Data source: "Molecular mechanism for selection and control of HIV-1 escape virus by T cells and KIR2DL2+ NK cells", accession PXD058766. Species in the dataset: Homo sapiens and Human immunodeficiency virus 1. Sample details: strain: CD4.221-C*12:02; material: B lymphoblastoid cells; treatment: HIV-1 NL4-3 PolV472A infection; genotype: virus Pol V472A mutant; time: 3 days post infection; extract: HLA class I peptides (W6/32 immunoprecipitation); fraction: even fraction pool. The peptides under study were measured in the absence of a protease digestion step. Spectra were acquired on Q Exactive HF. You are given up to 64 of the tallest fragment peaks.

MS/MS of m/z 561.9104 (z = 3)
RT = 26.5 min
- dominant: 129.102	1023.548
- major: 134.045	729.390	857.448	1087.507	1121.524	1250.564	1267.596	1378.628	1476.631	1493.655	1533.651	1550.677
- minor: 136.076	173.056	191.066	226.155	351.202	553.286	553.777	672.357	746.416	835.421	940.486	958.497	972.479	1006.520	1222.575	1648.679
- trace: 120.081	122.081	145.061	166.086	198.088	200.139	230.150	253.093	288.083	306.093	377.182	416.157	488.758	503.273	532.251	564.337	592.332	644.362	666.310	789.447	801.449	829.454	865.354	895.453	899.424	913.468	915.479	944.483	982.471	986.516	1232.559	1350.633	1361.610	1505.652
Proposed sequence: KRSYHYHDYQDGD
Reliability: secure
Theoretical neutral mass: 1682.7073 Da | Protein: Deoxyribonuclease gamma (DNASE1L3, Q13609) | Protein positions: 114-126 | Organism: Homo sapiens | Precursor neutral mass: 1682.709 Da | Order not fixed by the main ion series: K1-H5
What each peak is:
b8	1087.507
b11	1493.655
b10	1378.628
b9	1250.564
y1	134.045
b12-NH3	1533.651
b11-NH3	1476.631
b12	1550.677
a9	1222.575
y2	191.066
b7	972.479
b5	672.357
immonium Y	136.076
y2-H2O	173.056
b6	835.421
a10	1350.633
a7	944.483
b10-NH3	1361.610
y3-H2O	288.083
b9-H2O	1232.559
a5	644.362
int HD	253.093
y3	306.093
int YHD	416.157
Likely also present: HARNIHQTF, charge 2, m/z 562.29; its peaks: y1 166.086, y4 532.251, b5 592.332, b6 729.390, b7 857.448, y7 915.479, b8 958.497, y8 986.516